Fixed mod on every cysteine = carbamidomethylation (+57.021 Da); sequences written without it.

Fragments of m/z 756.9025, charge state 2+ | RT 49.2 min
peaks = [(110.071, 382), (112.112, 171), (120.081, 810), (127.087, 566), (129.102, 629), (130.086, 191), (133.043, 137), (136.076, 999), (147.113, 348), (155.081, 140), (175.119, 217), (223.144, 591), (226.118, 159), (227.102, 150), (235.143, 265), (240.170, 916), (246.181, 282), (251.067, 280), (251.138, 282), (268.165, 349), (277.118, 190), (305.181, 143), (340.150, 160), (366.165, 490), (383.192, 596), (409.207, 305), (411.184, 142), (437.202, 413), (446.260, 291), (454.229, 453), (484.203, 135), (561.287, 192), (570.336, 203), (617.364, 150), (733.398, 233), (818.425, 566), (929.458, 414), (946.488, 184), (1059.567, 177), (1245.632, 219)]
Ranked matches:
1. [Delta:H(2)C(2)]-QLDALQGSLDAEVK (prob. 85%)
Mass error: +4.8 ppm
Intensity explained: 57%
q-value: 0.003
Neutral mass: 1511.790 Da
Order taken from the database: G7-L9, A11-E12
Peak identities: a1 (127.09), y1-H2O (129.10), y1-NH3 (130.09), y1 (147.11), b1 (155.08), a2 (240.17), y2 (246.18), b2-NH3 (251.14), b2 (268.17), b3-NH3 (366.17), b3 (383.19), b4-NH3 (437.20), y4 (446.26), b4 (454.23), y5 (561.29), y8 (818.43), y9-NH3 (929.46), y9 (946.49), y10 (1059.57), y12 (1245.63)

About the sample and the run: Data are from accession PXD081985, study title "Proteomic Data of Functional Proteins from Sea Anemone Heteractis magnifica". Tissue lysed in urea buffer with protease inhibitors, 10 kDa ultrafiltration, TCEP reduction, iodoacetamide alkylation, acetone precipitation, trypsin digestion, C18 desalting; Easy-nanoLC 1200 with Q Exactive Plus, positive mode, HCD data-dependent acquisition. Sample details: organism: Heteractis magnifica; material: tentacle tissue. Protease used: trypsin. Frag. method: HCD.